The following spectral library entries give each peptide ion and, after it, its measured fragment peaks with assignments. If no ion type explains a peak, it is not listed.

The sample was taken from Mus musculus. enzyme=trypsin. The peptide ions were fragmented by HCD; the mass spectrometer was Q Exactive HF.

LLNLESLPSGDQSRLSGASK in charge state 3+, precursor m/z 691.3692
102.055 = 2.1 immonium E, 129.102 = 8.0 y1-H2O, 130.086 = 4.4 y1-NH3, 147.113 = 9.3 y1
173.128 = 5.9 internal SL-CO, 183.113 = 3.1 internal SL-H2O, 199.072 = 2.6 internal ES-H2O, 199.180 = 37.5 a2
200.139 = 16.8 internal LN-CO, 201.123 = 2.7 internal SL, 215.139 = 3.0 internal LE-CO, 217.082 = 3.1 internal ES
227.175 = 23.0 b2, 228.134 = 21.5 internal LN, 234.145 = 6.9 y2, 243.133 = 4.4 internal LE
312.155 = 6.0 internal LES-H2O, 330.166 = 4.3 internal LES, 341.218 = 27.9 b3, 357.138 = 3.4 internal PSGD
362.201 = 2.5 y4, 426.308 = 3.1 a4, 444.207 = 4.1 internal NLES, 449.236 = 2.9 y5
454.300 = 3.9 b4, 470.260 = 2.5 internal LNLE, 553.282 = 3.7 y11++, 596.794 = 5.7 y12++
636.318 = 6.6 y13-H2O++, 645.325 = 100.0 y13++, 701.866 = 11.9 y14++, 736.380 = 2.8 y15-H2O++
745.382 = 20.6 y15++, 800.902 = 8.6 y16-H2O++, 809.905 = 25.5 y16++, 866.445 = 11.8 y17++
914.956 = 3.2 y18-NH3++, 923.471 = 14.7 y18++, 933.514 = 6.3 y9, 1105.557 = 3.6 y11
1192.592 = 5.1 y12, 1271.632 = 2.2 y13-H2O, 1289.646 = 32.8 y13, 1489.758 = 2.3 y15
Match probability: 0.99

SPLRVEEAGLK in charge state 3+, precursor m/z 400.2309
102.056 = 10.0 immonium E, 129.102 = 67.8 y1-H2O, 130.086 = 62.8 y1-NH3, 147.113 = 81.9 y1
157.097 = 38.6 a2, 185.093 = 9.5 b2, 260.197 = 10.7 y2, 317.219 = 9.0 y3
371.220 = 75.9 y10+++, 388.255 = 18.7 y4, 451.261 = 19.4 y8++, 498.799 = 4.8 y9-H2O++
507.801 = 100.0 y9++, 517.299 = 5.8 y5, 547.326 = 4.0 y10-H2O++, 556.327 = 50.4 y10++
646.342 = 4.6 y6, 724.398 = 9.5 internal PLRVEE, 745.403 = 4.4 y7, 811.428 = 4.8 b7
939.489 = 9.4 b9
Match probability: 0.99